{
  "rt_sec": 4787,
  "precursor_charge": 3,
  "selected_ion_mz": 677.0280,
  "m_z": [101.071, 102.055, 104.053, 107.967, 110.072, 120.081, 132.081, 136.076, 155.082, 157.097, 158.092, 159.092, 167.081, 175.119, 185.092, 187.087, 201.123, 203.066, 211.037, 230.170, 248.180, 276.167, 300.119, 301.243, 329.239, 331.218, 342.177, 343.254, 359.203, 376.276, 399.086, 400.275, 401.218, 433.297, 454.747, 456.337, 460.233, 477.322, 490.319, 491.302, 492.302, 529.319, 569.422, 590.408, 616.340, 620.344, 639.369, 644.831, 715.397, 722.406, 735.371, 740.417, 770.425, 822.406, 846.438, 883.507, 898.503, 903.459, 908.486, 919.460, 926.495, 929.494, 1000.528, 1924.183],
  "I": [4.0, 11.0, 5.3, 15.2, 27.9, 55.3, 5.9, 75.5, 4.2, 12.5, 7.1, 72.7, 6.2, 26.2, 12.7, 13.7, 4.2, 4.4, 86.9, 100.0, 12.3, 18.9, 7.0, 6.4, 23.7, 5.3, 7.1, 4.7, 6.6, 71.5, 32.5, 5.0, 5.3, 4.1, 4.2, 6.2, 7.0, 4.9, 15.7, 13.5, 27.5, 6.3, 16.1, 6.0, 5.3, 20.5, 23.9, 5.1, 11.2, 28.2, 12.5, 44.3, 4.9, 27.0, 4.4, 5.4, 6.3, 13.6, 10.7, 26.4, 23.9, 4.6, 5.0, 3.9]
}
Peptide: [+229.1629]-VYFTWLAPSDEDK[+229.1629] - 99%
Chemical formula: C90[13C]8H143N17[15N]2O27; Monoisotopic mass: 2028.0610 Da; Error: +0.6 ppm; Backbone bonds with an ion: 11 of 12; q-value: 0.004; From protein: Beta-1,3-glucosyltransferase (B3GLCT, Q6Y288); Residues: 473-485; Observed mass: 2028.062 Da
Fragment assignments: immonium E at 102.055, immonium F at 120.081, immonium Y at 136.076, int. PS-CO at 157.097, immonium W at 159.092, int. PS-H2O at 167.081, int. PS at 185.092, int. SD at 203.066, intact tag at 230.170, int. PSD at 300.119, a1 at 301.243, b1 at 329.239, y1 at 376.276, int. TWL at 401.218, y6^2 at 460.233, y2 at 491.302, b2 at 492.302, y3 at 620.344, b3 at 639.369, b4-H2O at 722.406, y4 at 735.371, b4 at 740.417, y5 at 822.406, a5 at 898.503, b5-H2O at 908.486, y6 at 919.460, b5 at 926.495

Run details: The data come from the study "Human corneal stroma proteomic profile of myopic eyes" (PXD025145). Sample origin: Homo sapiens. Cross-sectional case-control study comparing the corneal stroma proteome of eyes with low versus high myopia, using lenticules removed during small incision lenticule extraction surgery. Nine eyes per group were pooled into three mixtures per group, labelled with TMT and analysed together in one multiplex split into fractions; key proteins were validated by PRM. Proteolysis was carried out with trypsin. Data were collected with HCD fragmentation on Q Exactive.